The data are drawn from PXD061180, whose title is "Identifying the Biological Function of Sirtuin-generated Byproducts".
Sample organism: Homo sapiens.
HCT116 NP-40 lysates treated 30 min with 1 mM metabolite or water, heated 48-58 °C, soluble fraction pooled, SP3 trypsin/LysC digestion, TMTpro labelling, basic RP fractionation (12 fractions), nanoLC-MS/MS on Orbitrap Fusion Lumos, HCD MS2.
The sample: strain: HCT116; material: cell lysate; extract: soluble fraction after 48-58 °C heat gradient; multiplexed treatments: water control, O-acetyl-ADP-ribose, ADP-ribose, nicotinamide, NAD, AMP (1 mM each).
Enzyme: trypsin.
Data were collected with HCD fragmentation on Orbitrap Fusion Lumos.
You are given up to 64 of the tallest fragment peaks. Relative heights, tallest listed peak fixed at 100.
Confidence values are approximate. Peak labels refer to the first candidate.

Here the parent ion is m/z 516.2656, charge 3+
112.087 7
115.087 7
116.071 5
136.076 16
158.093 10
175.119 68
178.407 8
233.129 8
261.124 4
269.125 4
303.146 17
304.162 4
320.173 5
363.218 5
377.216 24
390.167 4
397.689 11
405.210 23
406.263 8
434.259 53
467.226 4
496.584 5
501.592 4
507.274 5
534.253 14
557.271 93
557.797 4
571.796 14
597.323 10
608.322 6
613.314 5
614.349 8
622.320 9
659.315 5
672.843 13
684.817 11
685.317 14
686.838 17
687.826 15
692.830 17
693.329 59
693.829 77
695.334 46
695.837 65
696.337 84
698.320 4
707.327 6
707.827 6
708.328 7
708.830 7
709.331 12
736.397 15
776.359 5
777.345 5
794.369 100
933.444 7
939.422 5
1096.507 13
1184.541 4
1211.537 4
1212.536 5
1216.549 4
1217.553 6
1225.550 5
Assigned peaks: 175.119 [y1 +R] | 304.162 [y2 +E] | 405.210 [y3 +T] | 534.253 [y4 +E] | 794.369 [y6 +PY] | 397.689 [y6++] | 557.271 [y8++ +YR] | 434.259 [b1 +(+304.21)-E] | 597.323 [b2 +Y] | 377.216 [b3++ +R] | 507.274 [b5++ +PY] | 571.796 [b6++ +E] | 622.320 [b7++ +T] | 686.838 [b8++ +E] | 158.093 [y1-NH3] | 776.359 [y6-H2O] | 777.345 [y6-NH3] | 933.444 [y7-NH3] | 467.226 [y7-NH3++] | 1096.507 [y8-NH3] | 736.397 [b3-NH3] | 613.314 [b7-H2O++] | 406.263 [a1] | 233.129 [internal-PY-CO] | 261.124 [internal-PY] | 320.173 [internal-YR] | 390.167 [internal-PYE] | 112.087 [imm R-NH3] | 136.076 [imm Y]
Peptide: (+304.21)-EYRPYETER (confidence 0.99)
Modifications: a TMTpro tag on the N-terminus | Calculated mass: 1545.7748 Da | Cleavages seen: 7 of 8 | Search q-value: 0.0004 | Protein: Intracellular hyaluronan-binding protein 4 (HABP4, Q5JVS0) | Protein positions: 150-158 | Taxon: Homo sapiens | Observed mass: 1545.775 Da | Order not fixed by the main ion series: P4-Y5